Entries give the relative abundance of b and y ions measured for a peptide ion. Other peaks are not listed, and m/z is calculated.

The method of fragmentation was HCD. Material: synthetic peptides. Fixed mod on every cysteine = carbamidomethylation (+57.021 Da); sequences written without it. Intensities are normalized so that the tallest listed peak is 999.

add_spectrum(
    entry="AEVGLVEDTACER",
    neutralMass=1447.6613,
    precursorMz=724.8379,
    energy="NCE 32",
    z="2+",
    moz=np.array([175.119, 201.087, 300.155, 304.162, 357.177, 464.192, 470.261, 490.211, 535.229, 569.329, 624.798, 636.277, 751.304, 880.346, 979.415, 1092.499, 1149.521, 1248.589]),
    intensity=np.array([120, 699, 130, 40, 230, 80, 160, 20, 110, 30, 20, 390, 400, 999, 989, 200, 659, 130]),
    annotation=["y1", "b2", "b3", "y2", "b4", "y3", "b5", "y8^2+", "y4", "b6", "y11^2+", "y5", "y6", "y7", "y8", "y9", "y10", "y11"]
)

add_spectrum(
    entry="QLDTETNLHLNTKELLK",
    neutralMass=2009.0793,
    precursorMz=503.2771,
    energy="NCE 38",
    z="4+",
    moz=np.array([147.113, 242.150, 260.197, 365.889, 373.281, 423.258, 458.225, 475.280, 479.800, 502.324, 548.330, 604.872, 630.419, 661.893, 712.417, 731.466, 776.938, 845.509, 958.593, 1095.652]),
    intensity=np.array([999, 119, 571, 48, 285, 48, 95, 48, 119, 380, 571, 166, 95, 119, 357, 166, 48, 452, 476, 238]),
    annotation=["y1", "b2", "y2", "y9^3+", "y3", "y7^2+", "b4", "y12^3+", "y8^2+", "y4", "y9^2+", "y10^2+", "y5", "y11^2+", "y12^2+", "y6", "y13^2+", "y7", "y8", "y9"]
)

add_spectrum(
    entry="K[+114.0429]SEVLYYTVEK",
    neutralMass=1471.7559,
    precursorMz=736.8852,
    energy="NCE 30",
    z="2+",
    moz=np.array([147.113, 276.155, 330.177, 375.224, 417.721, 459.220, 476.271, 499.253, 549.777, 558.288, 572.300, 639.335, 671.372, 802.398, 834.436, 915.482, 997.499, 1014.551, 1098.547, 1143.593, 1197.615, 1230.625, 1326.658]),
    intensity=np.array([290, 549, 400, 340, 10, 400, 619, 40, 50, 420, 20, 719, 410, 919, 270, 999, 160, 619, 120, 849, 50, 719, 30]),
    annotation=["y1", "y2", "b2", "y3", "b6^2+", "b3", "y4", "b7^2+", "b8^2+", "b4", "y9^2+", "y5", "b5", "y6", "b6", "y7", "b7", "y8", "b8", "y9", "b9", "y10", "b10"]
)

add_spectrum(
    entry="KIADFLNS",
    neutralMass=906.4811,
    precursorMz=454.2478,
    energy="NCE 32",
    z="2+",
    moz=np.array([106.050, 220.093, 313.223, 428.250, 575.319, 688.403]),
    intensity=np.array([420, 280, 160, 280, 999, 400]),
    annotation=["y1", "y2", "b3", "b4", "b5", "b6"]
)